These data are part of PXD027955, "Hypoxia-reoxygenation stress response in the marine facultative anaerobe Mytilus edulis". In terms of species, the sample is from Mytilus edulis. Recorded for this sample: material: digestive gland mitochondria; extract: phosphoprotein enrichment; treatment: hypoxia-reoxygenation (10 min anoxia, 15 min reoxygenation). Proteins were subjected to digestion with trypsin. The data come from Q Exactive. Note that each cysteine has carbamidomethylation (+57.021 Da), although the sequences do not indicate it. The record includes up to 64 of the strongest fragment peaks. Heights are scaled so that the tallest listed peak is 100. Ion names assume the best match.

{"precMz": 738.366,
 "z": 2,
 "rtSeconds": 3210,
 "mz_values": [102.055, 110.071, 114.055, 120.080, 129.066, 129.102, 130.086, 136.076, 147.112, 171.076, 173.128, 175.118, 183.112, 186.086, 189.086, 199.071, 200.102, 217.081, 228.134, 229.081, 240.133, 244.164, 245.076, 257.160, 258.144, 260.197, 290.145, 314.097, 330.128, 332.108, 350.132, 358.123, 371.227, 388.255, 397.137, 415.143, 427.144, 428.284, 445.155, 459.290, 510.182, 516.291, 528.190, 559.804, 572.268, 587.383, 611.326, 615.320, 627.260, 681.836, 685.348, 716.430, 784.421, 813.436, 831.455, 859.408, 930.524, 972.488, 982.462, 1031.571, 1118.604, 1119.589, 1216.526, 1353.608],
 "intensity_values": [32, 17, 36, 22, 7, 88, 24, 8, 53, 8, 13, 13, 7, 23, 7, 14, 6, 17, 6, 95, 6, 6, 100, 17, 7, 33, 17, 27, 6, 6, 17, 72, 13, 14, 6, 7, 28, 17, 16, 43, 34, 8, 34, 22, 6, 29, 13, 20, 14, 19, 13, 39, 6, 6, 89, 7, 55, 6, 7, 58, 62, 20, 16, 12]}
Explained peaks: 147.112 -> y1, 260.197 -> y2, 388.255 -> y3, 459.290 -> y4, 587.383 -> y5, 716.430 -> y6, 831.455 -> y7, 930.524 -> y8, 1031.571 -> y9, 516.291 -> y9^2+, 1118.604 -> y10, 559.804 -> y10^2+, 681.836 -> y12^2+, 114.055 -> b1, 229.081 -> b2, 358.123 -> b3, 445.155 -> b4, 1216.526 -> b11, 129.102 -> y1-H2O, 130.086 -> y1-NH3, 371.227 -> y3-NH3, 813.436 -> y7-H2O, 615.320 -> y11-H2O^2+, 427.144 -> b4-H2O, 528.190 -> b5-H2O, 627.260 -> b6-H2O, 330.128 -> a3, 171.076 -> internal ST-H2O, 189.086 -> internal ST, 199.071 -> internal ES-H2O, 200.102 -> internal AQ, 217.081 -> internal ES, 240.133 -> internal EK-H2O, 245.076 -> internal DE, 258.144 -> internal EK, 314.097 -> internal DES-H2O, 332.108 -> internal DES, 102.055 -> imm(E)
Likeliest peptide: (+42.01)-ADESTVDEKAQLK - 99%
Modifications: acetylation on the N-terminus; Molecular formula: C61H102N16O26; Monoisotopic mass: 1474.7151 Da; Bonds covered: 12 of 12; Observed mass: 1474.717 Da; Residues whose order the peaks leave open: none